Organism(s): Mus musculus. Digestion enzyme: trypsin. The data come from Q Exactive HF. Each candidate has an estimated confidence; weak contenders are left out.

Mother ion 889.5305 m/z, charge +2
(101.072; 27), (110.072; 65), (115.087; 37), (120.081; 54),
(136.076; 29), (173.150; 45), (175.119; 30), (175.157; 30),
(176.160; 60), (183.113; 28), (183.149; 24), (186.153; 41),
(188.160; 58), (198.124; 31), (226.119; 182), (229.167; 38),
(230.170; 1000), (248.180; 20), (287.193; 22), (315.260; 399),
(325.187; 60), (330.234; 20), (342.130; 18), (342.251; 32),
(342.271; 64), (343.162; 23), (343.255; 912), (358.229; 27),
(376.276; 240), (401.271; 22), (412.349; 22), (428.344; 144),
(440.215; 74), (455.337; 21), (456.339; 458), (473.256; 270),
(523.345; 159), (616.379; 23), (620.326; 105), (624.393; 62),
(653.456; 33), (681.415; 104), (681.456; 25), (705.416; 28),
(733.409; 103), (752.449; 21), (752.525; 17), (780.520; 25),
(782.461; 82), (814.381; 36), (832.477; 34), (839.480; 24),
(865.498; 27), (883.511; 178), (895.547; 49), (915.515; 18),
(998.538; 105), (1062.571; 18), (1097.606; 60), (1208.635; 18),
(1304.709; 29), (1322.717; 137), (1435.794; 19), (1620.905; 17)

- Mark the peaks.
  376.276 y1 | 523.345 y2 | 624.393 y3 | 681.415 y4 | 782.461 y5 | 883.511 y6 | 998.538 y7 | 1097.606 y8 | 1322.717 y10 | 1435.794 y11 | 343.255 b1 | 456.339 b2 | 681.456 b4 | 780.520 b5 | 895.547 b6 | 865.498 y6-H2O | 1208.635 y9-NH3 | 1304.709 y10-H2O | 315.260 a1 | 428.344 a2 | 653.456 a4 | 752.525 a5 | 198.124 int. PQ-CO | 226.119 int. PQ | 325.187 int. PQV | 343.162 int. QVD | 440.215 int. PQVD | 101.072 Q immonium | 120.081 F immonium | 230.170 intact tag

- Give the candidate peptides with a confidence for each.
  (tmt)-LLPQVDTTGTFK(tmt)
Probability: 0.99
Could also be: none found

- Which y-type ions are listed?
  y1, y2, y3, y4, y5, y6, y7, y8, y10 and y11.

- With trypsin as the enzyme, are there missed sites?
  None present.

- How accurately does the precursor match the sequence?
  The mass error is +4.1 ppm, as the calculated m/z is 889.5268.